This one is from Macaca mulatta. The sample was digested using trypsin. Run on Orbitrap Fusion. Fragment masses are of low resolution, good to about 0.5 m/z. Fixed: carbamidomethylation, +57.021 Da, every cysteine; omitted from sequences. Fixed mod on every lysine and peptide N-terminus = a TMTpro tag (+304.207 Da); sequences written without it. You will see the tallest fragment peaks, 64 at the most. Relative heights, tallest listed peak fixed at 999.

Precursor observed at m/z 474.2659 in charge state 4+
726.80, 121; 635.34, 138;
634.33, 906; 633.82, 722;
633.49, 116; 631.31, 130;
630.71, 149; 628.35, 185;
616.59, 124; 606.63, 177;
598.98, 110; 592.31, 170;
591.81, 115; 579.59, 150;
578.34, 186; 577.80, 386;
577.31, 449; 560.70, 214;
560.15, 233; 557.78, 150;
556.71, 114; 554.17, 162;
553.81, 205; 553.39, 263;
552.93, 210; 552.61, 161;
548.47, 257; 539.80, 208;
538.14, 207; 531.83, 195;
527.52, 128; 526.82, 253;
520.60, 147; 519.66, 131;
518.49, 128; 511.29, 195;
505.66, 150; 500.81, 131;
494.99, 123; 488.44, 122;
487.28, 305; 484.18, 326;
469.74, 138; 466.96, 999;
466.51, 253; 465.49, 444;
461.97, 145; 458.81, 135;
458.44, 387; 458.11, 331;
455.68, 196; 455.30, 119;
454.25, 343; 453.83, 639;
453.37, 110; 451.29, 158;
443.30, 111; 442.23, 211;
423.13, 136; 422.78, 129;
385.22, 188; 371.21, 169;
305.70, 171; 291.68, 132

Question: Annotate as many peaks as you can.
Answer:
- y3, 385.22
- y8++, 484.18
- y9++, 577.31
- y10++, 634.33
- b1, 442.23
- b3, 628.35

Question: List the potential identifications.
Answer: HSVLWNAM[+15.9949]IHPLR
Reliability: 95%
Could also be: none close

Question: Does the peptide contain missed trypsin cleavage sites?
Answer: Missed sites: 0.

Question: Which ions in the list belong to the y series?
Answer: y3, y8, y9 and y10.

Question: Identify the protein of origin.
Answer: Sialate O-acetylesterase (EGK_07044, G7NCV8), residues 306 to 318; number of other genes with the same peptide: 1.

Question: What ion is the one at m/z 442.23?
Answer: m/z 442.23 is b1: the first residue (H), charge 1+.